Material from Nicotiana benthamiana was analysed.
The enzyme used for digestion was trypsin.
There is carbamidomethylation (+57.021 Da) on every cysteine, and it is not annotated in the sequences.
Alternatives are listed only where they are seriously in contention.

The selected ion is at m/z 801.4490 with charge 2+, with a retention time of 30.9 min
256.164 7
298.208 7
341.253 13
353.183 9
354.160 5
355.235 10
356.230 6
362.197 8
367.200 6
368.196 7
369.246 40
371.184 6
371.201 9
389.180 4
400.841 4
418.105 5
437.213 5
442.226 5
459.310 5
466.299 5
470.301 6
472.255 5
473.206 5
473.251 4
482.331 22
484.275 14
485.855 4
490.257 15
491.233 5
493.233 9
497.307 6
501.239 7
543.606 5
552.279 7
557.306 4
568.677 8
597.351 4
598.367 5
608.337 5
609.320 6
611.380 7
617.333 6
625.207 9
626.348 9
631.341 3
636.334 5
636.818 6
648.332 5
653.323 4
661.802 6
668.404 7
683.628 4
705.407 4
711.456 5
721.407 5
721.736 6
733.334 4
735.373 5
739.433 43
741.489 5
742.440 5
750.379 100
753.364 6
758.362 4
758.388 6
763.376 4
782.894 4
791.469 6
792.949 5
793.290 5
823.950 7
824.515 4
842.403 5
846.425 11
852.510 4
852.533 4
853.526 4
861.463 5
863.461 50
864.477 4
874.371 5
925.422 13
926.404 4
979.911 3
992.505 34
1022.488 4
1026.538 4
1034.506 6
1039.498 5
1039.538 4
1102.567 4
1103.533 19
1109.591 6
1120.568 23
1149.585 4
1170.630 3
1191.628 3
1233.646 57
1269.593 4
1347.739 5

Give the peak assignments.
362.197,y3 +TNK
490.257,y4 +Q
653.323,y5 +Y
750.379,y6 +P
863.461,y7 +I
992.505,y8 +E
1120.568,y9 +Q
1233.646,y10 +I
617.333,y10²⁺
256.164,b3 +AAI
369.246,b4 +I
482.331,b5 +I
739.433,b7 +QE
852.510,b8 +I
472.255,y4-H2O
846.425,y7-NH3
1102.567,y9-H2O
1103.533,y9-NH3
552.279,y9-NH3²⁺
721.407,y12-H2O²⁺
341.253,a4
792.949,prec-NH3²⁺
355.235,internal IIQ
389.180,internal PYQ
484.275,internal IIQE

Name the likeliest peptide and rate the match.
AAIIIQEIPYQTNK (secure)

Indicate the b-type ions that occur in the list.
b3, b4, b5, b7 and b8.

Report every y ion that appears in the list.
y3, y4, y5, y6, y7, y8, y9 and y10.